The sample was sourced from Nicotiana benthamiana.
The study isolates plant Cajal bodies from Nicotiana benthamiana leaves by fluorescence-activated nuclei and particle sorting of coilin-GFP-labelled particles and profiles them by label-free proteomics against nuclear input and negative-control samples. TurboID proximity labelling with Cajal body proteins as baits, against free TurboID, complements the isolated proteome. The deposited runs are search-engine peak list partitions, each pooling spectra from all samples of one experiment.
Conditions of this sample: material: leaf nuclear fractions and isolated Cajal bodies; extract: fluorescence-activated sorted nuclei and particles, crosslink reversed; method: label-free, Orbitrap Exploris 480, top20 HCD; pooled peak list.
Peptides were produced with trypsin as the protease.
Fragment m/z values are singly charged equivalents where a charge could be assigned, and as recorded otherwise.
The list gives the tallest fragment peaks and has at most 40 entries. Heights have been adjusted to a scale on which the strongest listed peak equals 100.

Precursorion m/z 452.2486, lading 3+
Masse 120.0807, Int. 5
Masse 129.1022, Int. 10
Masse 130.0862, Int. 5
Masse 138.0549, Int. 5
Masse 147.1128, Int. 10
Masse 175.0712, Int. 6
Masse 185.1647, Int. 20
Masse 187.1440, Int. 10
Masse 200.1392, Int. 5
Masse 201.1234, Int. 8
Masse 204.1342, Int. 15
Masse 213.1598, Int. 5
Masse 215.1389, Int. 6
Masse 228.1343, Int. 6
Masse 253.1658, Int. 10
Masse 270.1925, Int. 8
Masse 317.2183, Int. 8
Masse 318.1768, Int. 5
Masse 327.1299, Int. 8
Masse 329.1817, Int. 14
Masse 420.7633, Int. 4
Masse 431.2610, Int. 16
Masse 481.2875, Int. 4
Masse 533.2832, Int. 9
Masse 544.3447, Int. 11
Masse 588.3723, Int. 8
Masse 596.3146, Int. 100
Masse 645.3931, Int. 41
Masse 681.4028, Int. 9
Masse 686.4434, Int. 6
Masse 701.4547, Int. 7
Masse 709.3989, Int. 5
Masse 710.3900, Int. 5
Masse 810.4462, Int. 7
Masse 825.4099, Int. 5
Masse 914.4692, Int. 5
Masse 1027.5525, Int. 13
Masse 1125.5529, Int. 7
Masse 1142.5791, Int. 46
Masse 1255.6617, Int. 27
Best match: VLDLLRPDDNGK
Match probability: 99%
Molecular formula: C58H99N17O20
Error: -0.9 ppm
Precursor neutral mass: 1353.724 Da
Ions assigned: 147.11 y1 | 204.13 y2 | 318.18 y3 | 914.47 y8 | 1027.55 y9 | 1142.58 y10 | 1255.66 y11 | 213.16 b2 | 129.10 y1-H2O | 130.09 y1-NH3 | 1125.55 y10-NH3 | 185.16 a2 | 270.19 internal LR